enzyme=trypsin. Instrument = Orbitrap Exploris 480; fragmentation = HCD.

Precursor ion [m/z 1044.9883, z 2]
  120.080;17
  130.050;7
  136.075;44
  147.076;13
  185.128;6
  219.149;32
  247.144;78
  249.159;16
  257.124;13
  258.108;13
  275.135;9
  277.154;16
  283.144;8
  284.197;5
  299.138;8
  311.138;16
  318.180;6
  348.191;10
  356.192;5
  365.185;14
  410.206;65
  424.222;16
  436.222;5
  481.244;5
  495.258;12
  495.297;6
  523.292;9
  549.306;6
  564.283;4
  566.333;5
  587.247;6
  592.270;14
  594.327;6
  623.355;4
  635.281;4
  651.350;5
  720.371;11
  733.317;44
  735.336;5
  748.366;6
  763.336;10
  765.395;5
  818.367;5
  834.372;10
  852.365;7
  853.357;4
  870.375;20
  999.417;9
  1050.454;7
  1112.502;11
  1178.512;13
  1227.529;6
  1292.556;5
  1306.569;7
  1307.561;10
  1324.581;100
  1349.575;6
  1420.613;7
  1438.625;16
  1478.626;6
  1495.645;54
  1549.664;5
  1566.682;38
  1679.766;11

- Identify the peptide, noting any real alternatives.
  VFYLAGNPDIEHPETMQQ
Estimated confidence: 0.99

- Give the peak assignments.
  120.080 imm. F, 130.050 y1-NH3, 136.075 imm. Y, 147.076 y1, 185.128 int LA, 219.149 a2, 247.144 b2, 249.159 int YL-CO, 257.124 y2-H2O, 258.108 y2-NH3, 275.135 y2, 277.154 int YL, 283.144 int FY-CO, 311.138 int FY, 348.191 int YLA, 356.192 int LAGN, 410.206 b3, 424.222 int FYL, 495.258 int FYLA, 495.297 a4, 523.292 b4, 566.333 a5, 587.247 int PETMQ, 592.270 int PDIEH, 594.327 b5, 623.355 a6, 651.350 b6, 733.317 y6, 748.366 b7-NH3, 765.395 b7, 852.365 y7-H2O, 853.357 y7-NH3, 870.375 y7, 999.417 y8, 1112.502 y9, 1227.529 y10, 1306.569 y11-H2O, 1307.561 y11-NH3, 1324.581 y11, 1420.613 y12-H2O, 1438.625 y12, 1478.626 y13-NH3, 1495.645 y13, 1549.664 y14-NH3, 1566.682 y14, 1679.766 y15

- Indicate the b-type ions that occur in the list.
  b2, b3, b4, b5, b6 and b7.

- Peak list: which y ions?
  y1, y2, y6, y7, y8, y9, y10, y11, y12, y13, y14 and y15.

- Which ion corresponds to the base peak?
  m/z 1324.581, ion y11, the last 11 residues (PDIEHPETMQQ), charge 1+.

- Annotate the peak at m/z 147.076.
  m/z 147.076 represents y1, namely the last residue (Q), charge 1+.